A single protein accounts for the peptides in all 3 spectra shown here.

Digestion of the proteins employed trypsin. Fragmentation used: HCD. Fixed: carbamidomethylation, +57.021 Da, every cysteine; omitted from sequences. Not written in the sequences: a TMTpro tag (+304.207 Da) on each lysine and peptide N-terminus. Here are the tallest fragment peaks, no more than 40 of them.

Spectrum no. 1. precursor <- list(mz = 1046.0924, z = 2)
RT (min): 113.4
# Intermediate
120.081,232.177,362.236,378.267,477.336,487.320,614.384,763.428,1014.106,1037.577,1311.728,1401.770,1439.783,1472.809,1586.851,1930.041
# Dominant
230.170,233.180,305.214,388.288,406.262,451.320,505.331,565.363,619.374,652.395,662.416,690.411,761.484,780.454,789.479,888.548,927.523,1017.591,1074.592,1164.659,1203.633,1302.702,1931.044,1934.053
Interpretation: TVNAVVEFFQSNK
Certainty: firm
Identified fragments:
789.48	b5
690.41	b4
406.26	b1
652.40	y3
888.55	b6
451.32	y1
1017.59	b7
619.37	b3
305.21	cleaved tag
505.33	b2
780.45	y4
565.36	y2
927.52	y5
1164.66	b8
1302.70	y8
1074.59	y6
1203.63	y7
761.48	a5
662.42	a4
1037.58	p-NH3 2+
1311.73	b9
763.43	y4-NH3
477.34	a2
1439.78	b10
1401.77	y9
1586.85	y11
378.27	a1
487.32	b2-H2O
120.08	Imm-F
1472.81	y10

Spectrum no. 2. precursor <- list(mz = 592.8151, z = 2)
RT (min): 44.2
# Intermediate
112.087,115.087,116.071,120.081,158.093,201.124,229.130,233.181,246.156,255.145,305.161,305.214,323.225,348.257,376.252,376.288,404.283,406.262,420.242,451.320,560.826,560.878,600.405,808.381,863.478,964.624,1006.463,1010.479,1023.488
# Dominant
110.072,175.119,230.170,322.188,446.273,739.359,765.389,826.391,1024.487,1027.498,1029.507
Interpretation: DFGDSLAR
Certainty: firm
Identified fragments:
446.27	y4
765.39	y7
175.12	y1
739.36	b4
826.39	b5
158.09	y1-NH3
420.24	b1
120.08	Imm-F
305.21	cleaved tag
229.13	y2-NH3
112.09	Imm-R-NH3
808.38	b5-H2O
201.12	int SL
246.16	y2

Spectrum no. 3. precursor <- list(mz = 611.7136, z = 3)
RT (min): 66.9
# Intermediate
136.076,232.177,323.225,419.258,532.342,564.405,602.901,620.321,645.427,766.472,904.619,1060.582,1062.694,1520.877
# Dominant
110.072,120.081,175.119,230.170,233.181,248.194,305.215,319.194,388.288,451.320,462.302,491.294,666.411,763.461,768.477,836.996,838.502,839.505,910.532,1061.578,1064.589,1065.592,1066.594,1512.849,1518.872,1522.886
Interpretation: WKPFSQK
Certainty: good
Identified fragments:
910.53	y5
305.22	cleaved tag
451.32	y1
491.29	b1
666.41	y3
120.08	Imm-F
462.30	b2 2+

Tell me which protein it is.
Intermembrane lipid transfer protein VPS13C (VPS13C, Q709C8, Homo sapiens).